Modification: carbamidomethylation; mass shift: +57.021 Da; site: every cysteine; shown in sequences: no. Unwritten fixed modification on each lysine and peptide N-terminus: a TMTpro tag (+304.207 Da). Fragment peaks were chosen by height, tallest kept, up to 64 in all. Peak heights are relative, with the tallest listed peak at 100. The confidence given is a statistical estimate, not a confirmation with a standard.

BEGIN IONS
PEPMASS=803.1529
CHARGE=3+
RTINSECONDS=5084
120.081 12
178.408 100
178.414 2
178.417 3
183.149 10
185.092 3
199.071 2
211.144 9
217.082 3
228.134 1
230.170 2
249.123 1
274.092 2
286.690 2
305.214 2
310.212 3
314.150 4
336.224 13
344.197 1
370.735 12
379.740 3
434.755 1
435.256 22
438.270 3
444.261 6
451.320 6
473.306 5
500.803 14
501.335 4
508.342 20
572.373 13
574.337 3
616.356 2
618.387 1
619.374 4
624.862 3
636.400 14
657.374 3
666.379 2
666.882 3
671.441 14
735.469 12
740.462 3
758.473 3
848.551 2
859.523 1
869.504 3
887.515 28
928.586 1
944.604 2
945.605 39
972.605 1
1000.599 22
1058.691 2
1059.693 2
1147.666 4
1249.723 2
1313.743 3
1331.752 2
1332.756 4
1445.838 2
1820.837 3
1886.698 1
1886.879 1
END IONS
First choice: PVAVSELFTTLPIVQGK (0.99)
Elemental formula: C100[13C]14H189N21[15N]4O30 | Bonds covered: 14 of 16 | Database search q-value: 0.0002 | From protein: Ribonuclease P protein subunit p30 (RPP30, P78346) | Residues: 51-67 | Taxon: Homo sapiens | Observed mass: 2406.437 Da | Order not fixed by the main ion series: P1-V2
Peak identities:
immonium F	120.08
int LP-CO	183.15
int SE-H2O	199.07
int LP	211.14
int SE	217.08
int VQ	228.13
int FT	249.12
tag ion	305.21
int PIV	310.21
int PIVQ	438.27
y_1	451.32
y_6^2	473.31
b_2	501.34
y_2	508.34
b_3	572.37
y_3-H2O	618.39
y_3-NH3	619.37
y_3	636.40
b_4	671.44
y_4	735.47
b_5-H2O	740.46
b_5	758.47
y_5	848.55
a_6	859.52
b_6-H2O	869.50
b_6	887.52
y_6-NH3	928.59
y_6	945.61
a_7	972.61
b_7	1000.60
y_7	1058.69
y_7 isotope	1059.69
b_8	1147.67
b_10-H2O	1331.75
b_10-H2O isotope	1332.76

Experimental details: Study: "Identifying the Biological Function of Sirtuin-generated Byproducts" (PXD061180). Derived from Homo sapiens. Recorded for this sample: strain: HCT116; material: cell lysate; extract: soluble fraction after 48-58 °C heat gradient; multiplexed treatments: water control, O-acetyl-ADP-ribose, ADP-ribose, nicotinamide, NAD, AMP (1 mM each). The digesting enzyme was trypsin. Precursors were fragmented using HCD; instrument: Orbitrap Fusion Lumos.